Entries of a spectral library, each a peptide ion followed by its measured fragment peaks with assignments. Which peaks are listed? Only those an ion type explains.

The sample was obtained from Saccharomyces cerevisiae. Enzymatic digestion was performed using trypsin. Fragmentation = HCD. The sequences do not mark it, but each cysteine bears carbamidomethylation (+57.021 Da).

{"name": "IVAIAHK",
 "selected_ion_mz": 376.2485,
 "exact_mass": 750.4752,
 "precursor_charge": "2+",
 "peaks": [[72.081,15,"immonium V"],[84.082,4,"immonium K-NH3"],[86.097,100,"immonium L/I"],[110.072,27,"immonium H"],[129.104,6,"y1-H2O"],[130.088,3,"y1-NH3"],[143.119,1,"int VA-CO"],[147.114,5,"y1"],[157.135,3,"int AI-CO"],[171.115,2,"int VA"],[181.111,6,"int AH-CO"],[185.131,3,"int AI"],[185.167,44,"a2"],[209.106,14,"int AH"],[213.162,9,"b2"],[266.164,11,"y2-H2O"],[284.175,19,"y2"],[284.200,2,"b3"],[322.192,2,"int IAH"],[337.203,2,"y3-H2O"],[355.213,10,"y3"],[393.229,5,"int AIAH"],[468.298,3,"y4"],[539.336,12,"y5"],[638.406,3,"y6"]]}
How sure: 99%